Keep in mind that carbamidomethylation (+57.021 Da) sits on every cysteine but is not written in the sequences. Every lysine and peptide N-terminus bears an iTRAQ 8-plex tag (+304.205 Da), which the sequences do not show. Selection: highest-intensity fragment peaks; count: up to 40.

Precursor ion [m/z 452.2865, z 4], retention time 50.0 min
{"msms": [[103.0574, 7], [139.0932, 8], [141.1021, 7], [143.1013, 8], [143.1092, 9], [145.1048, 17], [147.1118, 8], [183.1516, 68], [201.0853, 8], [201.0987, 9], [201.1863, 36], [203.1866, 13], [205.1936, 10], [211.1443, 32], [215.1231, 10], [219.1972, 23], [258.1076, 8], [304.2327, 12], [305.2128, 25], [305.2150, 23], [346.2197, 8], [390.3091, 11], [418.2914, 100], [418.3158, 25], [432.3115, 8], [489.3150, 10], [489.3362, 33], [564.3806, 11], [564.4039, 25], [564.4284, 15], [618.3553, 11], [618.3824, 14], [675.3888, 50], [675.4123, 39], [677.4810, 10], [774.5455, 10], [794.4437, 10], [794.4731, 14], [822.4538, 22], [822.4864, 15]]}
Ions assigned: b1+ (418.2914) | b4+ (675.3888) | b2+ (489.3362) | y2+ (564.4039) | tag ion (305.2128) | b5+ (822.4538) | b3+ (618.3824) | a5+ (794.4731) | a1+ (390.3091) | y3+ (677.4810) | y4+ (774.5455) | int AEG (258.1076)
Leading candidate: LAEGFPLPLLK
Probability correct: 99%
Modifications: only the fixed ones
Elemental formula: C73[13C]14H144N18[15N]2O20
Intensity explained: 41%
Bond coverage: 8 of 10
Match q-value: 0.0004
Protein: Lipopolysaccharide-binding protein (LBP, A0ABI8A2Q5)
Taxon: Felis catus
Order not shown by the fragments: P6-L7, L10-K11

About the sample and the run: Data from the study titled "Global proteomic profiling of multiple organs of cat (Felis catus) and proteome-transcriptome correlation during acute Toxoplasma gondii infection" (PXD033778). Species sampled: Felis catus. Recorded for this sample: time: 7 days post-infection. Peptides were generated by digestion with trypsin. Mass spectrometer: TripleTOF 5600.